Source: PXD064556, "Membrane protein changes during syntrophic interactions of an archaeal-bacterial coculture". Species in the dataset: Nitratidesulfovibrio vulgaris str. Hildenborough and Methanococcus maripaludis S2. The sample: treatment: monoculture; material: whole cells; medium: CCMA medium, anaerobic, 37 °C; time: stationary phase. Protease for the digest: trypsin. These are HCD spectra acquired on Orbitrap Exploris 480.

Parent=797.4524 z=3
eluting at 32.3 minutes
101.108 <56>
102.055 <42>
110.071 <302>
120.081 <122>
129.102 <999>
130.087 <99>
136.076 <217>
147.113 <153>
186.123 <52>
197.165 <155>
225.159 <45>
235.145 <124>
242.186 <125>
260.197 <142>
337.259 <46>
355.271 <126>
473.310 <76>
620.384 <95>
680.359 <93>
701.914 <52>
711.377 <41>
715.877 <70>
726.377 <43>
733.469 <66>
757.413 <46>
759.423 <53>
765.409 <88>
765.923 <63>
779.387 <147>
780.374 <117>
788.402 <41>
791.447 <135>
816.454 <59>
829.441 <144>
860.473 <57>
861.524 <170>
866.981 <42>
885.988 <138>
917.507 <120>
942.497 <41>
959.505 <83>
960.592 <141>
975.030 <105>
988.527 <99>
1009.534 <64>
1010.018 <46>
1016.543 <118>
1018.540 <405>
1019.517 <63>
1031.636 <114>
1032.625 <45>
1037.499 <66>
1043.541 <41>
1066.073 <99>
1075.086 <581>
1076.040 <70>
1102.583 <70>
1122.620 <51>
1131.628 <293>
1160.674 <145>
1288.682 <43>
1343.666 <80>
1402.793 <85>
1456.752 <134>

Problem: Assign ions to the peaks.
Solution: 147.113 -> y1 +K | 260.197 -> y2 +L | 473.310 -> y4 +NV | 620.384 -> y5 +F | 733.469 -> y6 +L | 861.524 -> y7 +Q | 960.592 -> y8 +V | 1031.636 -> y9 +A | 1160.674 -> y10 +E | 1402.793 -> y13 +GGK | 701.914 -> y13²⁺ | 765.923 -> y14²⁺ +Q | 816.454 -> y15²⁺ +T | 866.981 -> y16²⁺ +T | 917.507 -> y17²⁺ +T | 975.030 -> y18²⁺ +D | 1018.540 -> y19²⁺ +S | 1075.086 -> y20²⁺ +I | 1131.628 -> y21²⁺ +L | 242.186 -> b2 +KL | 355.271 -> b3 +I | 759.423 -> b7 | 860.473 -> b8 +T | 988.527 -> b9 +Q | 1102.583 -> b11 +GG | 680.359 -> b13²⁺ +KE | 715.877 -> b14²⁺ +A | 765.409 -> b15²⁺ +V | 829.441 -> b16²⁺ +Q | 885.988 -> b17²⁺ +L | 959.505 -> b18²⁺ +F | 1016.543 -> b19²⁺ +N | 1066.073 -> b20²⁺ +V | 1122.620 -> b21²⁺ +L | 129.102 -> y1-H2O | 130.087 -> y1-NH3 | 757.413 -> y14-NH3²⁺ | 1009.534 -> y19-H2O²⁺ | 1010.018 -> y19-NH3²⁺ | 225.159 -> b2-NH3 | 337.259 -> b3-H2O | 101.108 -> a1 | 791.447 -> prec-H2O³⁺ | 186.123 -> int. GK | 102.055 -> imm. E | 120.081 -> imm. F

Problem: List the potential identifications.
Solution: KLISDTTTQGGKEAVQLFNVLK, 0.99

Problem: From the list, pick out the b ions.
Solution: b2, b3, b7, b8, b9, b11, b13, b14, b15, b16, b17, b18, b19, b20 and b21.

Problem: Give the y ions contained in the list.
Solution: y1, y2, y4, y5, y6, y7, y8, y9, y10, y13, y14, y15, y16, y17, y18, y19, y20 and y21.

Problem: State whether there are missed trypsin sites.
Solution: Yes, 2; the enzyme did not cut after K1 and K12.

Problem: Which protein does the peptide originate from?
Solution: Small ribosomal subunit protein uS4 (rps4, Q6LXN0, Methanococcus maripaludis), residues 57 to 78.